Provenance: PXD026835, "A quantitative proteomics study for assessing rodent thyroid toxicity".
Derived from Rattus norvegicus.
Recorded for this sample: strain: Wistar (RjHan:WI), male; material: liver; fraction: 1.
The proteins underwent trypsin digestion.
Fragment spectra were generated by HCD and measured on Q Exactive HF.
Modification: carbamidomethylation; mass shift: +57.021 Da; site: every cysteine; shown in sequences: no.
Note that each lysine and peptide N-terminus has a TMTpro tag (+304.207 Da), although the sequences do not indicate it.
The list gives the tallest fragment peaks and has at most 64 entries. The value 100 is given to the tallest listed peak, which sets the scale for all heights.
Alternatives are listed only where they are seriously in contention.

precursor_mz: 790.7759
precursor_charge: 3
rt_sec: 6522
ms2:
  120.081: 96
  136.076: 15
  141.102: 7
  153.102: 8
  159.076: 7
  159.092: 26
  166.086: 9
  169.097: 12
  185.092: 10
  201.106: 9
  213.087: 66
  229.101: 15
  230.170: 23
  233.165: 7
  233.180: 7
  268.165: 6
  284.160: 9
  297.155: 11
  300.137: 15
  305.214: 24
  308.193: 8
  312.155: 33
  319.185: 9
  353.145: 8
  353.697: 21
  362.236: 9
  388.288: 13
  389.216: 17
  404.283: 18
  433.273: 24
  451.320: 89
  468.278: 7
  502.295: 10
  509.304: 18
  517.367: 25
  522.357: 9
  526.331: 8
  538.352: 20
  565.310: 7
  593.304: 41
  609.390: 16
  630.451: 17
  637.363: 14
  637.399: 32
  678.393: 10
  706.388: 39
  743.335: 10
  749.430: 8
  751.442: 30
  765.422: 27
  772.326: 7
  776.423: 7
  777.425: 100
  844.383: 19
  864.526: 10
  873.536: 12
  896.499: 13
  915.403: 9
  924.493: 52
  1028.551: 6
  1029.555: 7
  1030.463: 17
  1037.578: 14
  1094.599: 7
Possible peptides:
  QCLAFLGTPDVINWK (prob. 0.99)
Mods: only the fixed ones | Formula: C97[13C]14H174N22[15N]4O28S | Matched intensity: 60% | Bonds covered: 11 of 14 | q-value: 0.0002 | Protein match: Glycine N-acyltransferase-like protein (Glyatl1, B1H250) | Residues: 84-98 | Species: Rattus norvegicus | Measured neutral mass: 2369.306 Da
Peak annotations:
ion	m/z
imm(F)	120.081
int(GT)	159.076
imm(W)	159.092
int(PD-CO)	185.092
int(PD)	213.087
tag ion	305.214
int(PDV)	312.155
int(AFLG)	389.216
b1	433.273
y1	451.320
a2	565.310
b2	593.304
y2	637.399
a3	678.393
b3	706.388
a4	749.430
y3	751.442
b4	777.425
y4	864.526
a5	896.499
b5	924.493
b6	1037.578
b7	1094.599